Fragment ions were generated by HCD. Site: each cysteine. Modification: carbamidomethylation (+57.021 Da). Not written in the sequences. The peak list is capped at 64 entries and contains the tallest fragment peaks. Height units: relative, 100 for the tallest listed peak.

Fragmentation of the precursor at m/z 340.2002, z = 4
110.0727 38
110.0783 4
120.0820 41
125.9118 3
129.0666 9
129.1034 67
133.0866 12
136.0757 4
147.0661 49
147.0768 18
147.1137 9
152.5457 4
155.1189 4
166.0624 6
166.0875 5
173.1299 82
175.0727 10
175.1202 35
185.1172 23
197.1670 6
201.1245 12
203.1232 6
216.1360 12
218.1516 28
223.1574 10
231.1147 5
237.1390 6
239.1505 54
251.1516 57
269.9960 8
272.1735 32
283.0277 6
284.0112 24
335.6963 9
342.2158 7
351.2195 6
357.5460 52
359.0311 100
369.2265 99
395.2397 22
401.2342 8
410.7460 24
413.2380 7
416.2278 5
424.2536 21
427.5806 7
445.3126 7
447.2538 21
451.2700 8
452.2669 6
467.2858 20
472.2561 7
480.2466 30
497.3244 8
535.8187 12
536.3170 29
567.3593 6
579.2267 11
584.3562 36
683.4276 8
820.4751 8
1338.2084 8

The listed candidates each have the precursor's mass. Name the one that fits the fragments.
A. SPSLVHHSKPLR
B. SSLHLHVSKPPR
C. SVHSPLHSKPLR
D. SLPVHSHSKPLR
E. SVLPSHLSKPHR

Answer: B

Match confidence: high
Fragment matches:
175.12: y1
272.17: y2
369.23: y3
185.12: y3++
497.32: y4
584.36: y5
683.43: y6
342.22: y6++
410.75: y7++
467.29: y8++
535.82: y9++
357.55: y9+++
395.24: y10+++
424.25: y11+++
175.07: b2
147.08: a2
335.70: p-H2O++++
451.27: int. SLHL
452.27: int. HVSK
110.07: immonium H